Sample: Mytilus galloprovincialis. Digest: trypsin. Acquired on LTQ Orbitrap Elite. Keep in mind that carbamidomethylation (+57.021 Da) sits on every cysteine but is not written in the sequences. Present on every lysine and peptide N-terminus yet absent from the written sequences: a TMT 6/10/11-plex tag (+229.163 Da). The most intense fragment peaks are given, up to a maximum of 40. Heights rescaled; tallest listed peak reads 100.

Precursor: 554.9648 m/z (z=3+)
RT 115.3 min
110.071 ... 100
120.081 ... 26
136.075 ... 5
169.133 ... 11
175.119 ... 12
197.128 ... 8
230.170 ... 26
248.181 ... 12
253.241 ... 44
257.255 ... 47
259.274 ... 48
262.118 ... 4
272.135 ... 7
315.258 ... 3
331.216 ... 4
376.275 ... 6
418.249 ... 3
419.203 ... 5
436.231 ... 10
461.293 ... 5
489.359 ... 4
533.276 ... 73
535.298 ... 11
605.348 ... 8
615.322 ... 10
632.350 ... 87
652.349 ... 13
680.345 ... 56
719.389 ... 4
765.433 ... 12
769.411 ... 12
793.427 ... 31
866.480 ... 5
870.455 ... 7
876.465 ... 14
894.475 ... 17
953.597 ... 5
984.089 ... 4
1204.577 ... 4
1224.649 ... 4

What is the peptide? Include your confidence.
1. TSDFLTHPVFNR - 99%

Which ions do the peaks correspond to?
{"110.071": "immonium H", "120.081": "immonium F", "169.133": "int(PV-CO)", "175.119": "y1", "197.128": "int(PV)", "230.170": "cleaved tag", "262.118": "int(FN)", "272.135": "y2-NH3", "331.216": "b1", "418.249": "b2", "419.203": "y3-NH3", "436.231": "y3", "533.276": "b3", "535.298": "y4", "615.322": "y5-NH3", "632.350": "y5", "652.349": "a4", "680.345": "b4", "765.433": "a5", "769.411": "y6", "793.427": "b5", "866.480": "a6", "870.455": "y7", "876.465": "b6-H2O", "894.475": "b6"}

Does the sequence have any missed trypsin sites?
Missed sites: 0.

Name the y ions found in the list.
y1, y3, y4, y5, y6 and y7.

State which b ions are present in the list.
b1, b2, b3, b4, b5 and b6.

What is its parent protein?
Glycine cleavage system P protein (MGAL_10B068987, A0A8B6EPE6), residues 127 to 138.